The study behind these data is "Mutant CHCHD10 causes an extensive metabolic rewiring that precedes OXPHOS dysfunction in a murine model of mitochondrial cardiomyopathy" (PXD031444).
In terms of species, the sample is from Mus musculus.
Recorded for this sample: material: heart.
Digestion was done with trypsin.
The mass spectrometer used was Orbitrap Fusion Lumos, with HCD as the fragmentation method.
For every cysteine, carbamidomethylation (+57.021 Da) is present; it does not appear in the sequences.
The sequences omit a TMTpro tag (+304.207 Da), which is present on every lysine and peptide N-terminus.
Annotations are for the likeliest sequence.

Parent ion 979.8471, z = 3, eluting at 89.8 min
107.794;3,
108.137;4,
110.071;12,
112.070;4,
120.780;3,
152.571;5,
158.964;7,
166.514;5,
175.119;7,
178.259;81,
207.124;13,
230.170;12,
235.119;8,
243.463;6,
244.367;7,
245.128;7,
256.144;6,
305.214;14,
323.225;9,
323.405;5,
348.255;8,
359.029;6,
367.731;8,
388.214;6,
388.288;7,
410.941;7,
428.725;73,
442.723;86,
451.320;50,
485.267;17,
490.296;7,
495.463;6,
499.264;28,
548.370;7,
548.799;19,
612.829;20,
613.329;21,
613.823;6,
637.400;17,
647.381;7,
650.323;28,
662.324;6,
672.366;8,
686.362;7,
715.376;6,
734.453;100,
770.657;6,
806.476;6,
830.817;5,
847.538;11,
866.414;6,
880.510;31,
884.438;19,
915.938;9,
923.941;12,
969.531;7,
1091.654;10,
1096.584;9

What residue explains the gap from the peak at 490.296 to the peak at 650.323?
Spacing 160.027 -> cysteine (C) with carbamidomethylation, residue mass 160.031.

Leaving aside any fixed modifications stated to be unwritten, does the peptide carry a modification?
No reportable modification.

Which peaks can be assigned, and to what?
{"451.320": "y1 +K", "637.400": "y2 +W", "734.453": "y3 +P", "367.731": "y3 2+", "847.538": "y4 +L", "1091.654": "y6 +PF", "490.296": "b2 +AN", "650.323": "b3 +C", "884.438": "b5 +PH", "442.723": "b5 2+", "499.264": "b6 2+ +I", "1096.584": "b7 +V", "548.799": "b7 2+", "612.829": "b8 2+ +Q", "686.362": "b9 2+ +F", "923.941": "b14 2+", "348.255": "a1", "207.124": "int PH-CO", "235.119": "int PH", "245.128": "int PF", "110.071": "imm H", "305.214": "cleaved tag", "613.329": "b8 2+ M+1"}

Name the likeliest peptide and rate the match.
ANCPHIVQFGSTDDPFLPWK
Reliability: very strong, 99%

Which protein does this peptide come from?
Serine hydrolase RBBP9 (Rbbp9, O88851), residues 125 to 144.

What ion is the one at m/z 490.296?
m/z 490.296 is identified as b2, representing the first 2 residues (AN), charge 1+.

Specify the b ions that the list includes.
b2, b3, b5, b6, b7, b8, b9 and b14.